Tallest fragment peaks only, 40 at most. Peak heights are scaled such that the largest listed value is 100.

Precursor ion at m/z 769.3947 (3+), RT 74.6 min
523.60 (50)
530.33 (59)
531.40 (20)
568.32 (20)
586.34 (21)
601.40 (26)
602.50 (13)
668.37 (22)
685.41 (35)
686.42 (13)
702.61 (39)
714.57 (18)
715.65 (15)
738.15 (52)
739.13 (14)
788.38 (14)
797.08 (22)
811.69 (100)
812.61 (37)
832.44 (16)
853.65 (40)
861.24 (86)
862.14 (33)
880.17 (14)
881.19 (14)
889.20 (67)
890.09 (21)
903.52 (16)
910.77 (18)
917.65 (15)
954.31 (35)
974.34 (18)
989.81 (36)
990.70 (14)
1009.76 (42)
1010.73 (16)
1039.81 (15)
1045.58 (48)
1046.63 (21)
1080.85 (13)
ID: DNVASVVFADNEPAYLAGIAAAK (prob. 0.99)
Chemical formula: C103H160N26O34
Calculated mass: 2305.1590 Da
Error: +1.4 ppm
Explained intensity: 78%
Bond coverage: 15 of 22
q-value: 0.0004
Source protein: Membrane protein (tmpC_2, A0A0H1U3E5)
Location: 135-157
Observed mass: 2305.162 Da
Order taken from the database: D1-V3, D10-E12, P13-Y15
Peaks accounted for: 811.69 [y16^2+], 861.24 [y17^2+], 889.20 [b17^2+], 530.33 [y6], 738.15 [y15^2+], 523.60 [y11^2+], 1009.76 [b20^2+], 853.65 [b16^2+], 702.61 [y14^2+], 989.81 [y20^2+], 685.41 [b7], 954.31 [y19^2+], 601.40 [y7], 668.37 [b7-NH3], 797.08 [b15^2+], 586.34 [b6], 531.40 [y6 13C], 568.32 [b6-H2O], 714.57 [y8], 974.34 [b19^2+], 910.77 [y18^2+], 903.52 [b9], 832.44 [b8], 917.65 [b18^2+], 880.17 [b17-H2O^2+], 1080.85 [b22^2+], 602.50 [y7 13C], 686.42 [b7 13C]

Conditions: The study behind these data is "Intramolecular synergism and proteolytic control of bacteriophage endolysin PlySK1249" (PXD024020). Species in the dataset: Streptococcus agalactiae FSL S3-026 and Streptococcus dysgalactiae subsp. equisimilis SK1249. Digestion of the proteins employed trypsin. Low-resolution MS/MS; allow 0.5 m/z on fragment masses.